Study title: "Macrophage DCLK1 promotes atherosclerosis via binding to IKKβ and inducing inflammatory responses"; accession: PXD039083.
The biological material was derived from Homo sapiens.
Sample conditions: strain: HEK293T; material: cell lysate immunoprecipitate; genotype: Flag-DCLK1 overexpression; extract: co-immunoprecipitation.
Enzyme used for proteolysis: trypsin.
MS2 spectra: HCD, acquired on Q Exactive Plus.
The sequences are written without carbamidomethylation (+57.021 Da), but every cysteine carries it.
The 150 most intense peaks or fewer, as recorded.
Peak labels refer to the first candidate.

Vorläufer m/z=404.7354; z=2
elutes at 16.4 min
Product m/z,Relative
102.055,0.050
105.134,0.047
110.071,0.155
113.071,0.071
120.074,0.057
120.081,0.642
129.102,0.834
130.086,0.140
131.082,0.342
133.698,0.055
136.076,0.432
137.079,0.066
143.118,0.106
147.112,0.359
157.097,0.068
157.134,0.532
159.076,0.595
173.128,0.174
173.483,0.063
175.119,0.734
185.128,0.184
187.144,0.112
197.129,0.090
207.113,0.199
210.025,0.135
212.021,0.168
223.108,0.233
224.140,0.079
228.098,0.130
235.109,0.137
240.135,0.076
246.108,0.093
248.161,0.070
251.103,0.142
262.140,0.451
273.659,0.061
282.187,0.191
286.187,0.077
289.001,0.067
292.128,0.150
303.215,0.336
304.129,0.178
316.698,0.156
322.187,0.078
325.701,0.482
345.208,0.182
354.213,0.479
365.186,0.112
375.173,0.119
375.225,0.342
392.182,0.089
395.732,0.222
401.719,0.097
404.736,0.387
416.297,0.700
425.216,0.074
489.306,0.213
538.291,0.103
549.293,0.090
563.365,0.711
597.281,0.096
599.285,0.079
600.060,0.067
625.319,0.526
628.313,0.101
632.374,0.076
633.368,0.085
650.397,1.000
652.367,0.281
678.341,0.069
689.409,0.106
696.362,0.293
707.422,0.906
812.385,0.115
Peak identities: 175.119 y1 +R | 416.297 y3 +KI | 563.365 y4 +F | 282.187 y4²⁺ | 650.397 y5 +S | 325.701 y5²⁺ | 707.422 y6 +G | 354.213 y6²⁺ | 159.076 b2 +TG | 246.108 b3 +S | 633.368 y5-NH3 | 316.698 y5-H2O²⁺ | 689.409 y6-H2O | 345.208 y6-H2O²⁺ | 228.098 b3-H2O | 131.082 a2 | 395.732 prec-H2O²⁺ | 404.736 prec²⁺ | 207.113 int. SF-CO | 235.109 int. SF | 292.128 int. GSF | 120.081 imm(F)
Best candidate: TGSFKIR
Chance of being right: 90%
Theoretical neutral mass: 807.4603 Da
Precursor error: -5.0 ppm
Explained intensity: 50%
Order taken from the database: K5-I6